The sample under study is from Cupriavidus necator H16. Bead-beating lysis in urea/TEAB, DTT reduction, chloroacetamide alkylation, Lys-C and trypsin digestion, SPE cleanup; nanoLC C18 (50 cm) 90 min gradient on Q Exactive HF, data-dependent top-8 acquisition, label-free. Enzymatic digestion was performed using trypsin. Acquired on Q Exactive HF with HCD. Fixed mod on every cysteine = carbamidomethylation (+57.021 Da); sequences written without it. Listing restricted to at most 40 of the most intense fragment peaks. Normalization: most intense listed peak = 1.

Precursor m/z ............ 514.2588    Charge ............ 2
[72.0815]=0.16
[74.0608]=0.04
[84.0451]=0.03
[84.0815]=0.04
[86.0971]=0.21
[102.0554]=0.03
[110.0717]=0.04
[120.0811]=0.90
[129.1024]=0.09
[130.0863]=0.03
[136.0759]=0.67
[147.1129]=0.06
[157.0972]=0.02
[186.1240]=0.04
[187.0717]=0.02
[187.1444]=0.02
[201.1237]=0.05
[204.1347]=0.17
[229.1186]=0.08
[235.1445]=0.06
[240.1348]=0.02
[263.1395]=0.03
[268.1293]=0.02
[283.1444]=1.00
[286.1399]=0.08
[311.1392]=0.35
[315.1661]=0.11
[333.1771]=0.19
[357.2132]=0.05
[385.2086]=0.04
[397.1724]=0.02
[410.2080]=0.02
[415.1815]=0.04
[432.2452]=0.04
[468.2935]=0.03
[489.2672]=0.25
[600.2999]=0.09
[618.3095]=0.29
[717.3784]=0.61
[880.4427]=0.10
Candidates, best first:
1. FYVEGVEGK (near certain, 99%)
Modified residues: none
Theoretical neutral mass: 1026.5022 Da
Backbone bonds with an ion: 8 of 8
Protein: ABC-type transporter, periplasmic component (H16_A0935, Q0KD40)
Residues: 370-378
Species: Cupriavidus necator
Precursor neutral mass: 1026.503 Da
Order not fixed by the main ion series: none
Marked peaks: 72.0815 imm V, 84.0451 imm E-H2O, 84.0815 imm K-NH3, 102.0554 imm E, 120.0811 imm F, 129.1024 y1-H2O, 130.0863 y1-NH3, 136.0759 imm Y, 147.1129 y1, 157.0972 int GV, 186.1240 y2-H2O, 187.0717 int EG, 201.1237 int VE-CO, 204.1347 y2, 229.1186 int VE, 235.1445 int YV-CO, 263.1395 int YV, 268.1293 int VEG-H2O, 283.1444 a2, 286.1399 int VEG, 311.1392 b2, 315.1661 y3-H2O, 333.1771 y3, 385.2086 int VEGV, 410.2080 b3, 415.1815 int EGVE, 432.2452 y4, 489.2672 y5, 600.2999 y6-H2O, 618.3095 y6, 717.3784 y7, 880.4427 y8